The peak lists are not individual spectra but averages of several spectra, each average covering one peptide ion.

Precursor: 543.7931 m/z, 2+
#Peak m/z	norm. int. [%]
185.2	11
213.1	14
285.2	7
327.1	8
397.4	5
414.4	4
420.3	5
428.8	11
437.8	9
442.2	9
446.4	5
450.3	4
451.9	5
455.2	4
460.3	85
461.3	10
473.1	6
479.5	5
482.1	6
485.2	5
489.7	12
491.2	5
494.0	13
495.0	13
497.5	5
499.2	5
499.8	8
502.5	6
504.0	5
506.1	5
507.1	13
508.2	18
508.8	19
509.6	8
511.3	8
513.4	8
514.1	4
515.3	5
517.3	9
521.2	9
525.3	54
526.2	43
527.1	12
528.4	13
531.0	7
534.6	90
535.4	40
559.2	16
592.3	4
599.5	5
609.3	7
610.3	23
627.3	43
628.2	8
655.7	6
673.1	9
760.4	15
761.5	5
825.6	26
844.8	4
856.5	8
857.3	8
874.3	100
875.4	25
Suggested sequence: VINSNVPTDK
Chance of being right: 0.99
Modified residues: none
Share of listed intensity explained: 57%
Bond coverage: 6 of 9
Protein match: Protein kri1 (kri1, Q09799)
Order not shown by the fragments: V1-I2, P7-T8, D9-K10
Annotated peaks: a2 (185.2) | b2 (213.1) | b3 (327.1) | b4 (414.4) | y8²⁺ (437.8) | y4-H2O (442.2) | y4 (460.3) | y4 isotope (461.3) | b5-NH3 (511.3) | b5 (528.4) | parent-H2O²⁺ (534.6) | y5 (559.2) | b6-H2O (609.3) | b6-NH3 (610.3) | b6 (627.3) | b6 isotope (628.2) | y6 (673.1) | y7 (760.4) | y7 isotope (761.5) | b8 (825.6) | y8-H2O (856.5) | y8-NH3 (857.3) | y8 (874.3) | y8 isotope (875.4)

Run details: Source species: Schizosaccharomyces pombe. MS2 fragmentation method: CID. Expect fragment mass errors of up to 0.5 m/z.